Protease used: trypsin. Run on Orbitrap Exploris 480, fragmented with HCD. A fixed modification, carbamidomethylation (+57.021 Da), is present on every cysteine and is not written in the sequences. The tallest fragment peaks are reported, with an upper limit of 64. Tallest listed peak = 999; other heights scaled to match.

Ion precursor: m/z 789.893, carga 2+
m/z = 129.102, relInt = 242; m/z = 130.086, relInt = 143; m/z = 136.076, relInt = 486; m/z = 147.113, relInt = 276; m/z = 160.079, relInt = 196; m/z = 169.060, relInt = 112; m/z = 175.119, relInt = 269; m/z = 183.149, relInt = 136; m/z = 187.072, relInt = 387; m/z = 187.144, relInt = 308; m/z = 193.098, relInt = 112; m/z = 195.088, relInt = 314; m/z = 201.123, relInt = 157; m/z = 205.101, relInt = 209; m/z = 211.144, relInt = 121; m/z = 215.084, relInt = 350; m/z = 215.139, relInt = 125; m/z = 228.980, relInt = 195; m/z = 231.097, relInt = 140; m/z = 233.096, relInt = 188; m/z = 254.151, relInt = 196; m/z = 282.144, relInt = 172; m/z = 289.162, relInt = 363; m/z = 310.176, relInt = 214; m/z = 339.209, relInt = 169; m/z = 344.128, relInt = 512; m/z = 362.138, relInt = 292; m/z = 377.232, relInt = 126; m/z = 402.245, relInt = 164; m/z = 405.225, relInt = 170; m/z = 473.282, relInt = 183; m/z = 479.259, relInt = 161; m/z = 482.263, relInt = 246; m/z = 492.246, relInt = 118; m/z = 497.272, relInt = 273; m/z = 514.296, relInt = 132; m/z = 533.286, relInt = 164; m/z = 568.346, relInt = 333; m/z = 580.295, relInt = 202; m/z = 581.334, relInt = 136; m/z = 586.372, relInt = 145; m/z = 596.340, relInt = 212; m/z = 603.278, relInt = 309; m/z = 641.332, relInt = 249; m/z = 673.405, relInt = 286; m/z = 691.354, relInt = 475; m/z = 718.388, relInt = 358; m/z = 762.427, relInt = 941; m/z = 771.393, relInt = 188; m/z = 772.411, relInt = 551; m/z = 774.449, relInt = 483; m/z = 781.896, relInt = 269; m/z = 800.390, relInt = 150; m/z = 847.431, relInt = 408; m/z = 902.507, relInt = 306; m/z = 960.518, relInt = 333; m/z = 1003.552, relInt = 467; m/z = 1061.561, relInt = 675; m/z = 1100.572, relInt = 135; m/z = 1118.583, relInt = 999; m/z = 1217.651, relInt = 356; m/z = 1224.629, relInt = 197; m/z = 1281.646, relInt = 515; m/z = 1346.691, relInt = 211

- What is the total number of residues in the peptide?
  A total of 15 residues.

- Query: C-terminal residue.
  Arginine, i.e. R.

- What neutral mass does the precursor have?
  Subtract 1.00728 from the m/z and multiply the result by 2: 1577.771 Da.

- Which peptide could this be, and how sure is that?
  * MTEVDTQTSLAIGGR, 99%

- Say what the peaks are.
    175.12 y1 +R
  289.16 y3 +GG
  402.25 y4 +I
  473.28 y5 +A
  586.37 y6 +L
  673.41 y7 +S
  774.45 y8 +T
  902.51 y9 +Q
  1003.55 y10 +T
  1118.58 y11 +D
  1217.65 y12 +V
  1346.69 y13 +E
  233.10 b2 +MT
  362.14 b3 +E
  1100.57 y11-H2O
  215.08 b2-H2O
  344.13 b3-H2O
  205.10 a2

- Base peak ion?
  The peak at m/z 1118.583 is y11: the last 11 residues (DTQTSLAIGGR), charge 1+.

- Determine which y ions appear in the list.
  y1, y3, y4, y5, y6, y7, y8, y9, y10, y11, y12 and y13.

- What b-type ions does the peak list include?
  b2 and b3.

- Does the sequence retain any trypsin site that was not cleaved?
  Missed cleavages: none.